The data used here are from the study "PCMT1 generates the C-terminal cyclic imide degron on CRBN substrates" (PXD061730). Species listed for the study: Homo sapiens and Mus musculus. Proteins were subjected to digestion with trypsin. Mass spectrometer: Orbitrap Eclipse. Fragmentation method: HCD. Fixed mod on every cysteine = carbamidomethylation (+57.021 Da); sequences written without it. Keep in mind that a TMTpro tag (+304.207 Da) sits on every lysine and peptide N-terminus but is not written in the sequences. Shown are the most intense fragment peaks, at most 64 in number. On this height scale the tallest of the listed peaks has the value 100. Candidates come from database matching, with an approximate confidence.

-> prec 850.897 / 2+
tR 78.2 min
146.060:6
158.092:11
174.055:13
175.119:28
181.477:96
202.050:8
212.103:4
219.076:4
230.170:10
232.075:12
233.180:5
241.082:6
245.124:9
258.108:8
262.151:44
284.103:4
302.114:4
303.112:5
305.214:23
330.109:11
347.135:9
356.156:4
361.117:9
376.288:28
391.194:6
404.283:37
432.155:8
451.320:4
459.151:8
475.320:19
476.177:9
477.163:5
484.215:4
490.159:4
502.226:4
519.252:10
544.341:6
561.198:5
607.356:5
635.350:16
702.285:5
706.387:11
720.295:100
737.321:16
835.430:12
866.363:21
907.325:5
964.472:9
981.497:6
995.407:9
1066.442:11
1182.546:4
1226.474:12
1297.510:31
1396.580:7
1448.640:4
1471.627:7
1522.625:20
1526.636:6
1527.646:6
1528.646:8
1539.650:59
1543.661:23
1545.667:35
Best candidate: VACAEEW[+31.9898]QESR
Estimated confidence: probable
Mods: dioxidation on W7
Chemical formula: C64[13C]7H110N18[15N]2O26S
Theoretical neutral mass: 1699.7796 Da
Explained intensity: 59%
Cleavages seen: 10 of 10
Stretches of unproven order: none
Labelled peaks: 158.092 = y1-17; 175.119 = y1; 232.075 = internal AC; 245.124 = y2-17; 258.108 = internal QE; 262.151 = y2; 303.112 = internal ACA; 305.214 = whole tag; 347.135 = internal W[+31.9898]Q; 361.117 = internal CAE; 376.288 = a1; 391.194 = y3; 404.283 = b1; 432.155 = internal ACAE; 459.151 = internal EEW[+31.9898]-18; 475.320 = b2; 476.177 = internal EW[+31.9898]Q; 477.163 = internal EEW[+31.9898]; 490.159 = internal CAEE; 502.226 = y4-17; 519.252 = y4; 607.356 = a3; 635.350 = b3; 706.387 = b4; 720.295 = y5-17; 737.321 = y5; 835.430 = b5; 866.363 = y6; 964.472 = b6; 995.407 = y7; 1066.442 = y8; 1182.546 = b7; 1226.474 = y9; 1297.510 = y10